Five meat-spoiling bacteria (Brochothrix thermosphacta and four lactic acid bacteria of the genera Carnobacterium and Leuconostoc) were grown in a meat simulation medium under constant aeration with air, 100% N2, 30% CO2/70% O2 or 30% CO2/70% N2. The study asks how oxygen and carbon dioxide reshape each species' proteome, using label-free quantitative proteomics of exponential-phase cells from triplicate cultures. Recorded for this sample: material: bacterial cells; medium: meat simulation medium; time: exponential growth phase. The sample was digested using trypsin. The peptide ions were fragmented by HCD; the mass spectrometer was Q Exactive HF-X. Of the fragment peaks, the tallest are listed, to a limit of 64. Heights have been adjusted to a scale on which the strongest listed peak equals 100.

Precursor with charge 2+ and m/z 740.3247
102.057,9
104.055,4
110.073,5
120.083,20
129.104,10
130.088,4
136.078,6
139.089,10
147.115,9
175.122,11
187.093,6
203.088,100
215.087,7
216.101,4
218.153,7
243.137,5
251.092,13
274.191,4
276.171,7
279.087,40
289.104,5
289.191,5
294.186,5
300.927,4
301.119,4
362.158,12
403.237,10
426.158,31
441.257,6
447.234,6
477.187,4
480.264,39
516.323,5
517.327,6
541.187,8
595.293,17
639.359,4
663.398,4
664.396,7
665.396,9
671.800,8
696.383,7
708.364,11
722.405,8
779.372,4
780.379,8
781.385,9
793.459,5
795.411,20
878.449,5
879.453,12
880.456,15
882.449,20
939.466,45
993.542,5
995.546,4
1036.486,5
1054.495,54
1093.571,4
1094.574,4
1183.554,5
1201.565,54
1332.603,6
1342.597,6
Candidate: M(ox)MFDGSSIDGFTR, probability 0.80 or MM(ox)FDGSSIDGFTR, probability 0.20
Protein: Glutamine synthetase (glnA, A0A1D2LWE1)
Location: 49-61
Taxon: Brochothrix thermosphacta
Precursor neutral mass: 1478.635 Da
Fragment annotation for the first candidate:
104.055 Imm-M
120.083 Imm-F
175.122 y1
215.087 b2-CH4SO
251.092 a2
276.171 y2
279.087 b2
362.158 b3-CH4SO
426.158 b3
477.187 b4-CH4SO
480.264 y4
541.187 b4
595.293 y5
795.411 y7
882.449 y8
939.466 y9
1036.486 y10-H2O
1054.495 y10
1183.554 y11-H2O
1201.565 y11
1332.603 y12